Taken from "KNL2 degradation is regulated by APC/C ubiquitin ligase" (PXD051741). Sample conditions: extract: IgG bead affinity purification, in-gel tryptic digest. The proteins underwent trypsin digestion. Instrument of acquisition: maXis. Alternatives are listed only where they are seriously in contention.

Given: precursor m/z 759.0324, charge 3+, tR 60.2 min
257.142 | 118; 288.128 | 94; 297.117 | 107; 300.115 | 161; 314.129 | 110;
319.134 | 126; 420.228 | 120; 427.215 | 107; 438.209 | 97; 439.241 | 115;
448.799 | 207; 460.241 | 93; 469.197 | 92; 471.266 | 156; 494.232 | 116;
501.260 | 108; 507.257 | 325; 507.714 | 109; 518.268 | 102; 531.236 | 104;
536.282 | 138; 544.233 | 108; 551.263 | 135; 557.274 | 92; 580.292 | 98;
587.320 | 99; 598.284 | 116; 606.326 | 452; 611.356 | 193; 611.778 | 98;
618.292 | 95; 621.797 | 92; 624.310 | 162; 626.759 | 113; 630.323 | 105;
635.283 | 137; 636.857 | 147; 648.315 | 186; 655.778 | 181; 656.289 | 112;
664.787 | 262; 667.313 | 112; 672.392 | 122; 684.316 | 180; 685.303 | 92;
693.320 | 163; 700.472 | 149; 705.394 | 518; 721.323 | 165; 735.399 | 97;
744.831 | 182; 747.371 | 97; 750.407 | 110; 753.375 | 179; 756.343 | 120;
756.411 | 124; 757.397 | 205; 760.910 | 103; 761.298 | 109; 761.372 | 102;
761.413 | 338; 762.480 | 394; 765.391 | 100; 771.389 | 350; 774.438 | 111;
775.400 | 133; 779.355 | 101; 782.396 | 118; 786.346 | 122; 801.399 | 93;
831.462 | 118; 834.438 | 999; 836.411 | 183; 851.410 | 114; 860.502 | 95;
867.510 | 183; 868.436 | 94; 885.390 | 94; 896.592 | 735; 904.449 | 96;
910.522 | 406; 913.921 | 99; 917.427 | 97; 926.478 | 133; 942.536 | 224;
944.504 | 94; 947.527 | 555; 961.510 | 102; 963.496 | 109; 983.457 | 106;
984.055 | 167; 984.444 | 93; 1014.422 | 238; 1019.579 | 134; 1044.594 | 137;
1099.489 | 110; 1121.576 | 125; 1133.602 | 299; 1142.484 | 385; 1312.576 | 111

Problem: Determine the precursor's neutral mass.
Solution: (m/z − 1.00728) × 3 = 2274.075 Da.

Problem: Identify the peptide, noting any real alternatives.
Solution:
1. DVGHQFSNEQWLEVVSC[Carbamidomethyl]IK 99%

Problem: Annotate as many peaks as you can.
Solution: [(834.44, "y7"), (947.53, "y8"), (705.39, "y6"), (606.33, "y5"), (1142.48, "b10"), (507.26, "y4"), (1133.60, "y9"), (664.79, "b11 2+"), (1014.42, "b9"), (655.78, "b11-H2O 2+"), (684.32, "b6"), (721.32, "b12 2+"), (420.23, "y3"), (507.71, "b9 2+"), (885.39, "b8"), (557.27, "EQWL internal")]

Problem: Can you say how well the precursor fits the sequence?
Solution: A theoretical m/z of 759.0319 puts the error at +0.6 ppm.